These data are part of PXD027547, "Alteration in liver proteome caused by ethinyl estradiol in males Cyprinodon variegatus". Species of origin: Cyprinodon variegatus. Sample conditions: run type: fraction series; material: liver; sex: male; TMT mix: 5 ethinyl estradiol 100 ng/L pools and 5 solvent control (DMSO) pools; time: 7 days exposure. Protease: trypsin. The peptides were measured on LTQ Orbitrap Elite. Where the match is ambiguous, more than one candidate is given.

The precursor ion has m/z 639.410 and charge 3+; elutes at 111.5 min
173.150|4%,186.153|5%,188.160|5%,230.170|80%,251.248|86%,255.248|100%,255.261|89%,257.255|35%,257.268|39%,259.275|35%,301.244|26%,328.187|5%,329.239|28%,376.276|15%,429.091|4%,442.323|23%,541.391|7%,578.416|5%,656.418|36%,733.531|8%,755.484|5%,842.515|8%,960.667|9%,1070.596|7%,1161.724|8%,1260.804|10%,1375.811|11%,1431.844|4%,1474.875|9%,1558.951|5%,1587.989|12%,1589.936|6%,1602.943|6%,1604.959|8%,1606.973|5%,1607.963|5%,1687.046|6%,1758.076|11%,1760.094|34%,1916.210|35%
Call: (+229.16)-VLVDVSNNLK(+229.16)K(+229.16)
Confidence in the match: firm, 99%
Could also be: none
PTMs: a TMT 6/10/11-plex tag on the N-terminus, a TMT 6/10/11-plex tag on K10 and a TMT 6/10/11-plex tag on K11
Calculated mass: 1915.2075 Da
Matched intensity: 41%
Bonds covered: 10 of 10
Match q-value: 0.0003
Precursor neutral mass: 1915.208 Da
Fragment matches:
- intact tag, 230.170
- a1+, 301.244
- internal LVD, 328.187
- b1+, 329.239
- y1+, 376.276
- b2+, 442.323
- b3+, 541.391
- b4+, 656.418
- y2+, 733.531
- b5+, 755.484
- b6+, 842.515
- y4+, 960.667
- b8+, 1070.596
- y6+, 1161.724
- y7+, 1260.804
- y8+, 1375.811
- y9+, 1474.875
- y10+, 1587.989
- p+, 1916.210